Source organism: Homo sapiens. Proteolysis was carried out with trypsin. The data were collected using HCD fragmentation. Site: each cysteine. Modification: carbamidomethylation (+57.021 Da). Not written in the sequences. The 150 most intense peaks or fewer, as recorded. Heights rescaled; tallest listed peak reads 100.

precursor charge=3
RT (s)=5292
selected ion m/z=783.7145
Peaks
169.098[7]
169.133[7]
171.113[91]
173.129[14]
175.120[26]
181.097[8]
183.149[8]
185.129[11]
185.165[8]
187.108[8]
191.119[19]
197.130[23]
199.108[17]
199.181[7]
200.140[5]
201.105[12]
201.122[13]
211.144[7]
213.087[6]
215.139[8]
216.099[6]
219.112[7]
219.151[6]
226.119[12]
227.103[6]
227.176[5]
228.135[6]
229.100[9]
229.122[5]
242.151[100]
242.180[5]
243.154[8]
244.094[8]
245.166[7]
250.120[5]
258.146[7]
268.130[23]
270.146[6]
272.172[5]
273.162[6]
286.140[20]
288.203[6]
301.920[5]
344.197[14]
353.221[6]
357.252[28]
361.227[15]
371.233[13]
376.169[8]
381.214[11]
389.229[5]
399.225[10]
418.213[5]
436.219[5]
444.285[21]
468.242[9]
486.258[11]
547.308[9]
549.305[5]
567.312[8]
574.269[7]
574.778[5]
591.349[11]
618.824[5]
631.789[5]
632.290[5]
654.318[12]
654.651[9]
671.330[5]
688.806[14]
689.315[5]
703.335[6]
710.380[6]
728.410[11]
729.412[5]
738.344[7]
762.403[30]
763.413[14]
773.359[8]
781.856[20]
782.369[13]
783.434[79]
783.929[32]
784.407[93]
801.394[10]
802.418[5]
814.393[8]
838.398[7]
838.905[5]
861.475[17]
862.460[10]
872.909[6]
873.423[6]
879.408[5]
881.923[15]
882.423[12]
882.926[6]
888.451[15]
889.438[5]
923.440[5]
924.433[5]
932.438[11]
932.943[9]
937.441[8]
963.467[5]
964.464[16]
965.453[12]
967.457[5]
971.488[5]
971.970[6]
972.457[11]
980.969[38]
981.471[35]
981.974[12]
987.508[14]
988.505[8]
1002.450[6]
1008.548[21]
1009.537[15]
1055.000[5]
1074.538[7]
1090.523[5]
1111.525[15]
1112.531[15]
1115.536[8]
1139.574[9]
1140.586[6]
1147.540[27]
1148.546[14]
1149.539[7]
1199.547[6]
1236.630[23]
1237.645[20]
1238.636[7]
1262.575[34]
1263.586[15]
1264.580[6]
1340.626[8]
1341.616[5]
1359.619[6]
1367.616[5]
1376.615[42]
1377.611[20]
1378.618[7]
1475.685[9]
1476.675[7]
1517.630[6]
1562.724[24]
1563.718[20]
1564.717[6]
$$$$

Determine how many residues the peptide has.
It contains 21 residues.

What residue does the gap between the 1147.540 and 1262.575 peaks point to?
The gap comes to 115.035. The residue that fits is asparagine (N) with deamidation, residue mass 115.027.

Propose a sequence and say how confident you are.
- GIAFPTSISVNN[Deamidated]CVCHFSPLK | probable, 90%
- GIAFPTSISVN[Deamidated]NCVCHFSPLK | outside chance, 5%

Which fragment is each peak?
169.10 [int. SV-18] | 171.11 [b2] | 173.13 [int. SI-28] | 181.10 [int. PT-18] | 183.15 [int. PL-28] | 185.13 [int. IA] | 187.11 [int. SV] | 191.12 [int. AF-28] | 199.11 [int. PT] | 201.12 [int. SI] | 211.14 [int. PL] | 219.11 [int. AF] | 242.15 [b3] | 243.15 [b3 isotope] | 268.13 [int. PTS-18] | 286.14 [int. PTS] | 357.25 [y3] | 399.23 [int. PTSI] | 436.22 [y7-17(2+)] | 444.29 [y4] | 486.26 [int. PTSIS] | 574.27 [y9(2+)] | 591.35 [y5] | 631.79 [y10(2+)] | 632.29 [y10(2+) isotope] | 688.81 [y11(2+)] | 703.34 [y18(3+)] | 728.41 [y6] | 729.41 [y6 isotope] | 738.34 [y12(2+)] | 773.36 [y13-17(2+)] | 781.86 [y13(2+)] | 838.40 [y14(2+)] | 838.91 [y14(2+) isotope] | 872.91 [y15-18(2+)] | 881.92 [y15(2+)] | 882.42 [y15(2+) isotope] | 882.93 [y15(2+) 2nd isotope] | 888.45 [y7] | 923.44 [y16-18(2+)] | 932.44 [y16(2+)] | 932.94 [y16(2+) isotope] | 971.97 [y17-18(2+)] | 972.46 [y17-17(2+)] | 980.97 [y17(2+)] | 981.47 [y17(2+) isotope] | 981.97 [y17(2+) 2nd isotope] | 987.51 [y8] | 988.51 [y8 isotope] | 1147.54 [y9] | 1148.55 [y9 isotope] | 1149.54 [y9 2nd isotope] | 1262.58 [y10] | 1263.59 [y10 isotope] | 1264.58 [y10 2nd isotope] | 1376.62 [y11] | 1377.61 [y11 isotope] | 1378.62 [y11 2nd isotope] | 1475.69 [y12] | 1562.72 [y13] | 1563.72 [y13 isotope] | 1564.72 [y13 2nd isotope]